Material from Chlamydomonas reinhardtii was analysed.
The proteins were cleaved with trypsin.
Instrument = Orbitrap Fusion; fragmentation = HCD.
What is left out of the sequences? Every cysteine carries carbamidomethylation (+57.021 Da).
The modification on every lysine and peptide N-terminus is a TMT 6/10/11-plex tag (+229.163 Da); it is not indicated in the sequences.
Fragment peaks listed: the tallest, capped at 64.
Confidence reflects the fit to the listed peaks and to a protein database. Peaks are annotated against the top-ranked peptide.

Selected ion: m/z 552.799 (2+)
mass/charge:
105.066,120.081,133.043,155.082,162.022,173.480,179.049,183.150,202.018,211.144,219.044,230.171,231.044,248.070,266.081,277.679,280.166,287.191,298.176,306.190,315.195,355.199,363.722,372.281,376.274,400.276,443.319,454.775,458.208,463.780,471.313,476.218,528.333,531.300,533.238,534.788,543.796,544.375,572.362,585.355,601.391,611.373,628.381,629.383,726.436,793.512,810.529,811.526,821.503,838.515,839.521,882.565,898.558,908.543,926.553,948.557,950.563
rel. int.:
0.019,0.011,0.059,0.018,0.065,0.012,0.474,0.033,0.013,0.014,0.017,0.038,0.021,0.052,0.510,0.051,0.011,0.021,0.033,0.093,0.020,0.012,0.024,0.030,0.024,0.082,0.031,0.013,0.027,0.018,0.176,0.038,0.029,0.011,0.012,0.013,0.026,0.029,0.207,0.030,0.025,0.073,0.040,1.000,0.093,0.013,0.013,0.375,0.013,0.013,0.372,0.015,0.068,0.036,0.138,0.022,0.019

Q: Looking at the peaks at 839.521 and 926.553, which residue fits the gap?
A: The observed gap, 87.032, agrees with the residue mass of serine (S), 87.032.

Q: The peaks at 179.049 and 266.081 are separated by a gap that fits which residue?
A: The gap equals 87.032 and corresponds to serine (S), which has a residue mass of 87.032.

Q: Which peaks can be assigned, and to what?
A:
y1: 179.049
y2: 266.081
y4: 476.218
y5: 533.238
b1: 287.191
b2: 400.276
b3: 471.313
b4: 572.362
b5: 629.383
b6: 726.436
b7: 839.521
b8: 926.553
y2-H2O: 248.070
y4-H2O: 458.208
b5-H2O: 611.373
b7-H2O: 821.503
b8-H2O: 908.543
a2: 372.281
a3: 443.319
a5: 601.391
a7: 811.526
a8: 898.558
precursor-H2O++: 543.796
int. GP: 155.082
int. PL-CO: 183.150
int. PL: 211.144
int. PLS-H2O: 280.166
int. PLS: 298.176
int. GPLS: 355.199
C(cam) immonium: 133.043
cleaved tag: 230.171

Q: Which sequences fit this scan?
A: GLATGPLSC (prob. 0.99)

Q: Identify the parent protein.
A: Uncharacterized protein (CHLRE_18g750047v5, A0A2K3CNK7), residues 4148 to 4156 (not unique: other genes encoding it, 3).

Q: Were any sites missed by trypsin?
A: No site was missed.

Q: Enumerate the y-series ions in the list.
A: y1, y2, y4 and y5.

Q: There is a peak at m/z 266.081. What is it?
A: At m/z 266.081: y2, corresponding to the last 2 residues (SC), charge 1+.